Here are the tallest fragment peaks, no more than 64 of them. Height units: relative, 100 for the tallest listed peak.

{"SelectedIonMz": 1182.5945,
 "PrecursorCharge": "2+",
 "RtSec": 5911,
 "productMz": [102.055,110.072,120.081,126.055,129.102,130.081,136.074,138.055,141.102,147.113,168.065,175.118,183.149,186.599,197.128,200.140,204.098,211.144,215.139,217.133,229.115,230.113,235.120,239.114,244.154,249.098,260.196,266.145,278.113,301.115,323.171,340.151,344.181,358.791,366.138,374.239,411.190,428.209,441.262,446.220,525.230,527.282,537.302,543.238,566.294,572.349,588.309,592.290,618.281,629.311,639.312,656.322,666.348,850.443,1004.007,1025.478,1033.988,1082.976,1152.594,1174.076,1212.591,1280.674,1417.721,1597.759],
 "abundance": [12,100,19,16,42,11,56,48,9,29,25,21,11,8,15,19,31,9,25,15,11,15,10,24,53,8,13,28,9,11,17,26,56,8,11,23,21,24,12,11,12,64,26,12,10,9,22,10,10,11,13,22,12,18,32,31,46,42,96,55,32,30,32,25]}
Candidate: ELDANLYQHKPFLEEYNLK (confidence 0.99)
Mods: none
Formula: C109H162N26O33
Backbone bonds with an ion: 11 of 18
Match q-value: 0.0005
Stretches of unproven order: E1-D3, A4-N5, Y7-Q8, P11-E14
Identified fragments: 102.055: a1, 110.072: imm(H), 120.081: imm(F), 129.102: y1-H2O, 136.074: imm(Y), 147.113: y1, 215.139: a2, 229.115: int(LD), 260.196: y2, 278.113: int(YN), 301.115: int(DAN), 340.151: b3-H2O, 374.239: y3, 411.190: b4-H2O, 525.230: b5-H2O, 537.302: y4, 543.238: b5, 656.322: b6, 666.348: y5, 1004.007: y16^2+, 1152.594: y9, 1174.076: parent-NH3^2+, 1212.591: b10, 1280.674: y10, 1417.721: y11

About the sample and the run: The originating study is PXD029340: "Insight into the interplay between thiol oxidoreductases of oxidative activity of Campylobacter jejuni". The biological material was derived from Campylobacter jejuni subsp. jejuni 81116. The sample: strain: 81116; genome: CP000814; material: cells; extract: periplasmic proteins (osmotic shock, TCA precipitation); medium: BHI with 5% fetal bovine serum; time: 16-18 h; setting: microaerobic, 37 °C. Proteins were subjected to digestion with trypsin. Acquired on Q Exactive.